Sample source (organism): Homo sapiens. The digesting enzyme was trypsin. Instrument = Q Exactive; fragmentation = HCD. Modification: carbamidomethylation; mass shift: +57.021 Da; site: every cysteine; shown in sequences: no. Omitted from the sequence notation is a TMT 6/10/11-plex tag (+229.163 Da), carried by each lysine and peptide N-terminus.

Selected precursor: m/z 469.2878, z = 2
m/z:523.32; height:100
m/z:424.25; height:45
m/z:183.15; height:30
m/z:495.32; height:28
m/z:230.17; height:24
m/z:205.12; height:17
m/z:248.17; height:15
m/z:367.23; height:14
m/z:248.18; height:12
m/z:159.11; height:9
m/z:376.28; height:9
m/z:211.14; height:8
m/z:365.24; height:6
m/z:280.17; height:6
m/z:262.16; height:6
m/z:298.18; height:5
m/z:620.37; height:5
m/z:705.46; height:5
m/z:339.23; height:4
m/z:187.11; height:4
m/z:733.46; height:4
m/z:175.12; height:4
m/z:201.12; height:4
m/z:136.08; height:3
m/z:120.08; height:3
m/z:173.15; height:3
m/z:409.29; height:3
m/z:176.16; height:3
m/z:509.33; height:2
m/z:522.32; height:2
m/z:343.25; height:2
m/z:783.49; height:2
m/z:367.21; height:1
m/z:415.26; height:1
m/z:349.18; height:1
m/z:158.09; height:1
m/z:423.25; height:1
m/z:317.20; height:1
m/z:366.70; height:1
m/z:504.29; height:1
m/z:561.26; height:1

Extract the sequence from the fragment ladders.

The precursor is at m/z 469.2878, its charge is 2+, and its neutral mass is 936.561 Da.

b series | from N-terminus | start H+ (1.007):
b1 367.23: +366.22 = H with the terminal +229.16
b2 424.25: +57.02 = G
b3 523.32: +99.07 = V
b4 620.37: +97.05 = P
b5 733.46: +113.09 = L/I
Last b ion to MH+ minus water: 186.10 = maybe W, or S + V; order not shown

Sequence with mass gaps: HGVPL(186.10 Da). Read L as L or I.

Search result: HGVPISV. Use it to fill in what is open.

The gap of 186.10 is SV, calculated 186.100.
The peptide's calculated mass is 936.560 Da.

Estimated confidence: very likely, 90%
Labelled peaks:
183.15	int. PI-CO
187.11	y2-H2O
201.12	int. IS
205.12	y2
211.14	int. PI
230.17	tag ion
280.17	int. PIS-H2O
298.18	int. PIS
339.23	a1
367.23	b1
415.26	y4
424.25	b2
495.32	a3
523.32	b3
620.37	b4
705.46	a5
733.46	b5